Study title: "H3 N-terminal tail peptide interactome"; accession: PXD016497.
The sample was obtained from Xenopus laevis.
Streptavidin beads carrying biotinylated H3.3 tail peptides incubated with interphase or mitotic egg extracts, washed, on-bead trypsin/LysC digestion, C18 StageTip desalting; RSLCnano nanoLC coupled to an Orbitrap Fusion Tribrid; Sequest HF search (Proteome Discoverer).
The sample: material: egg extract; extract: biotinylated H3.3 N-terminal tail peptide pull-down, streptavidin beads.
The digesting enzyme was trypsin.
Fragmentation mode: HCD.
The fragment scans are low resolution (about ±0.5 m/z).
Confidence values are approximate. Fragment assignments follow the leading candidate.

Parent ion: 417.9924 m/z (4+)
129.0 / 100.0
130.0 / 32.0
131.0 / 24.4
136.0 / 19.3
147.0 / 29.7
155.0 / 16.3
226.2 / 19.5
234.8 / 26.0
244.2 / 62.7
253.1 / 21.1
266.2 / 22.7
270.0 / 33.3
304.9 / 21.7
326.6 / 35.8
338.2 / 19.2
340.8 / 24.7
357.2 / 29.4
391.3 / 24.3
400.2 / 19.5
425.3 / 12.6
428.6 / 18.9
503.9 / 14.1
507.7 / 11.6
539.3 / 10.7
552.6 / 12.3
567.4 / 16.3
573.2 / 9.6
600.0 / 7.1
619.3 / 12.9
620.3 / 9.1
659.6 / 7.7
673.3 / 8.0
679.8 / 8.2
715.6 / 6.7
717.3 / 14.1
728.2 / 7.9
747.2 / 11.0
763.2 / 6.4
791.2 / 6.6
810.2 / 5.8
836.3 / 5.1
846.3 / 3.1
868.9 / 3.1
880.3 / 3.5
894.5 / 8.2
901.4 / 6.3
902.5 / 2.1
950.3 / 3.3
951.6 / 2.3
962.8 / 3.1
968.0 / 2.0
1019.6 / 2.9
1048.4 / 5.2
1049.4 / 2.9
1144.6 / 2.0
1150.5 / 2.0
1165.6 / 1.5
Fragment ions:
147.0 y1 +K
244.2 y2 +P
357.2 y3 +L
619.3 y5 +DF
747.2 y6 +K
266.2 b2 +HK
567.4 b5 +PGF
340.8 b6++ +L
1165.6 b10
129.0 y1-H2O
226.2 y2-H2O
539.3 a5
Putative IDs:
- HKPGFLELKDFLPK | 99%
Calculated monoisotopic mass: 1667.9399 Da
Error: +0.3 ppm
Explained intensity: 40%
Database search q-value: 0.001
Observed mass: 1667.940 Da